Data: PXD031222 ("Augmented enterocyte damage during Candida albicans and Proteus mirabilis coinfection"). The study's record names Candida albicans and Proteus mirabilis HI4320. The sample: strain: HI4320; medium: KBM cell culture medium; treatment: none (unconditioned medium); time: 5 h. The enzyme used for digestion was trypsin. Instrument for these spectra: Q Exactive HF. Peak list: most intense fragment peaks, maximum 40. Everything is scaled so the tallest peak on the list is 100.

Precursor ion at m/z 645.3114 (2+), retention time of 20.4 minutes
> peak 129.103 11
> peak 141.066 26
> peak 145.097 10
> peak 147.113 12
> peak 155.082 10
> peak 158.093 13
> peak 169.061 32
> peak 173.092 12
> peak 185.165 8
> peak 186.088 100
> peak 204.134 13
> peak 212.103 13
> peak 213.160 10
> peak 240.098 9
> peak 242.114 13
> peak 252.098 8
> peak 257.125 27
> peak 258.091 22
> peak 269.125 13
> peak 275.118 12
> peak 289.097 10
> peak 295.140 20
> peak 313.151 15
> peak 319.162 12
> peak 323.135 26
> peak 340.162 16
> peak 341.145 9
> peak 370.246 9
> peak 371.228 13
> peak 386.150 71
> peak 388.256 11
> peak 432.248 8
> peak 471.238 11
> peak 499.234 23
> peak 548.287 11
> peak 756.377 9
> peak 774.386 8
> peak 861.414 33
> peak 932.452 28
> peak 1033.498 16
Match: ANATASEPC(cam)QIK (secure, 99%)
Mods: carbamidomethylation on C9; Calculated mass: 1288.6082 Da; Matched intensity: 72%; Bonds covered: 8 of 11; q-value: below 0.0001; Order not fixed by the main ion series: A1-N2, E7-P8, Q10-I11
Labelled peaks: 129.10 (y1-H2O), 145.10 (internal-AT-CO), 147.11 (y1), 155.08 (internal-AT-H2O), 158.09 (a2), 169.06 (b2-NH3), 173.09 (internal-AT), 186.09 (b2), 240.10 (b3-NH3), 257.13 (b3), 258.09 (internal-PC(cam)), 289.10 (internal-C(cam)Q), 340.16 (b4-H2O), 341.15 (b4-NH3), 370.25 (y3-H2O), 371.23 (y3-NH3), 386.15 (internal-PC(cam)Q), 388.26 (y3), 499.23 (internal-PC(cam)QI), 548.29 (y4), 756.38 (y6-H2O), 774.39 (y6), 861.41 (y7), 932.45 (y8), 1033.50 (y9)